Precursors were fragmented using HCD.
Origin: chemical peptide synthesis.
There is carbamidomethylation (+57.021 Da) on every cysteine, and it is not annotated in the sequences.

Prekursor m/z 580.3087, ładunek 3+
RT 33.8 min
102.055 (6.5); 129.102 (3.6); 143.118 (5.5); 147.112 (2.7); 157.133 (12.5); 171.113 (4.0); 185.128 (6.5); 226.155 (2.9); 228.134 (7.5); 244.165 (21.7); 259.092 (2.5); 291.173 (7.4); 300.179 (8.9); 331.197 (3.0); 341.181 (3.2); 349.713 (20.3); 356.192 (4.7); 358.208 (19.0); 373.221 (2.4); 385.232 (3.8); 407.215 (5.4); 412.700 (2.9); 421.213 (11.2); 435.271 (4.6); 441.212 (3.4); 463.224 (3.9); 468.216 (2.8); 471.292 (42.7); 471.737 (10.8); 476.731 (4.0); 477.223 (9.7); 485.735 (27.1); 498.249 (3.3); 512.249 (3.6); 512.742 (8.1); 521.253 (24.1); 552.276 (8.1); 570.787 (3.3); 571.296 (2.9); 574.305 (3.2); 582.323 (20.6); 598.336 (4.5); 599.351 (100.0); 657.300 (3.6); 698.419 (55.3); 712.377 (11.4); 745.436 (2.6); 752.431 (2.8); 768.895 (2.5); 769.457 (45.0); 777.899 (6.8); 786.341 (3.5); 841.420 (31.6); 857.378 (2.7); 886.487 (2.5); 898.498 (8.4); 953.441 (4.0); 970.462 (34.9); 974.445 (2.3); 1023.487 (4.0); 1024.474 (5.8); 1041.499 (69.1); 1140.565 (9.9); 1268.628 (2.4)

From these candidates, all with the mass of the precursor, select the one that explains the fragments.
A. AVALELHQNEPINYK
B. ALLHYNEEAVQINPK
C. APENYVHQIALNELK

B: ALLHYNEEAVQINPK. The b and y ion matches total 2 for A, 26 for B and 1 for C.

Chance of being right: 0.99
Ion assignments: 599.35 y(5) | 1041.50 b(9) | 698.42 y(6) | 769.46 y(7) | 471.29 y(4) | 970.46 b(8) | 841.42 b(7) | 485.74 b(8)²⁺ | 521.25 b(9)²⁺ | 244.17 y(2) | 582.32 y(5)-NH3 | 349.71 y(6)²⁺ | 358.21 y(3) | 157.13 a(2) | 712.38 b(6) | 421.21 b(7)²⁺ | 1140.57 b(10) | 477.22 b(8)-NH3²⁺ | 300.18 y(5)²⁺ | 898.50 y(8) | 512.74 b(9)-NH3²⁺ | 228.13 int. VQ | 777.90 y(13)²⁺ | 185.13 b(2) | 102.06 Imm-E | 1024.47 b(9)-NH3 | 143.12 int. AV-CO | 356.19 int. QIN | 435.27 b(4) | 598.34 b(5) | 171.11 int. AV | 1023.49 b(9)-H2O | 476.73 b(8)-H2O²⁺ | 953.44 b(8)-NH3 | 385.23 y(7)²⁺ | 129.10 y(1)-H2O | 512.25 b(9)-H2O²⁺ | 570.79 b(10)²⁺ | 341.18 y(3)-NH3 | 574.31 precursor-H2O³⁺ | 226.16 y(2)-H2O | 412.70 b(7)-NH3²⁺ | 571.30 y(10)²⁺ | 752.43 y(7)-NH3 | 147.11 y(1) | 259.09 int. EE | 768.90 y(13)-H2O²⁺ | 1268.63 b(11)